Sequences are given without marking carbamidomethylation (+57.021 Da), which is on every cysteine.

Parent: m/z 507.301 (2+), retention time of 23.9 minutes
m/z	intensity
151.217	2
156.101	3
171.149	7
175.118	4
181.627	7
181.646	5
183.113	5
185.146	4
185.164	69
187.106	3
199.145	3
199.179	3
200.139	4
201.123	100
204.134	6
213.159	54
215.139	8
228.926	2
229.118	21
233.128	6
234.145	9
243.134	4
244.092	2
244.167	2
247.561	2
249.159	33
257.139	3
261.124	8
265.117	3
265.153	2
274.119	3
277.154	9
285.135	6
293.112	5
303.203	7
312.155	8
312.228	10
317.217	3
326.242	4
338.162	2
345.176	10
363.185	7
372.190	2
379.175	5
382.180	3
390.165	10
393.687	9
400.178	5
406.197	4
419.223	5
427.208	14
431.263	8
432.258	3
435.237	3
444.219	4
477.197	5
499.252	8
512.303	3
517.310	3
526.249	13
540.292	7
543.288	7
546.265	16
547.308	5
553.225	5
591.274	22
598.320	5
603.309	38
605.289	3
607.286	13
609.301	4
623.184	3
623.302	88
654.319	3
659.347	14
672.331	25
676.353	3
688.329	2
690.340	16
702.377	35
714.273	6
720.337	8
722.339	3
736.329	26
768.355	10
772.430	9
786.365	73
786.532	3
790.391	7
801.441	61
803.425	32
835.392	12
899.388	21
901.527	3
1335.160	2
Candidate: IVVVGDGAVGK - 99%
Chemical formula: C45H80N12O14; Share of listed intensity explained: 25%; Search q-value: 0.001; Species: Saccharomyces cerevisiae; Neutral mass: 1012.587 Da; Order not fixed by the main ion series: I1-V2, G5-D6, G7-A8, G10-K11
Explained peaks:
y2: 204.13
y3: 303.20
y5: 431.26
y7: 603.31
y8: 702.38
y9: 801.44
b2: 213.16
b3: 312.23
y2-NH3: 187.11
a2: 185.16
DGA internal: 244.09

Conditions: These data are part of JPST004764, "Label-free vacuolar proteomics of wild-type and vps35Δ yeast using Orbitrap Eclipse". Biological source: Saccharomyces cerevisiae. Proteins were cut into peptides with trypsin. Mass spectrometer: Orbitrap Eclipse. Fragmentation method: HCD.